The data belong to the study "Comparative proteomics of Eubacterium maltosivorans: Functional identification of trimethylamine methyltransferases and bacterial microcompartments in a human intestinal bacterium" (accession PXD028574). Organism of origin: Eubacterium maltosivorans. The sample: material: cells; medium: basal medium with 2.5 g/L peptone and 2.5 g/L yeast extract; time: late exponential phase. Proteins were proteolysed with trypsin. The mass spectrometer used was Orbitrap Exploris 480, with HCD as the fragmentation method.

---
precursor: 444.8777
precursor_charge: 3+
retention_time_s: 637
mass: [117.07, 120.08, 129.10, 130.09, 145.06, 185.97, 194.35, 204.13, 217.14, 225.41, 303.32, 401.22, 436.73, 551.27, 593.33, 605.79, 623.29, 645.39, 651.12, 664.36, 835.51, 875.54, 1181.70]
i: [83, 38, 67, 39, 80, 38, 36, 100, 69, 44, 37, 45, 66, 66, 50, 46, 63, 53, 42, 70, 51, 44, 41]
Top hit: SGSNDAHAEFLGK
Probability: 0.99
Theoretical neutral mass: 1331.6106 Da
Share of listed intensity explained: 61%
Peak identities:
a_2	117.07
immonium F	120.08
y_1-H2O	129.10
y_1-NH3	130.09
b_2	145.06
y_2	204.13
y_7^2+	401.22
y_8^2+	436.73
y_10^2+	551.27
y_5	593.33
y_12^2+	623.29
y_6	664.36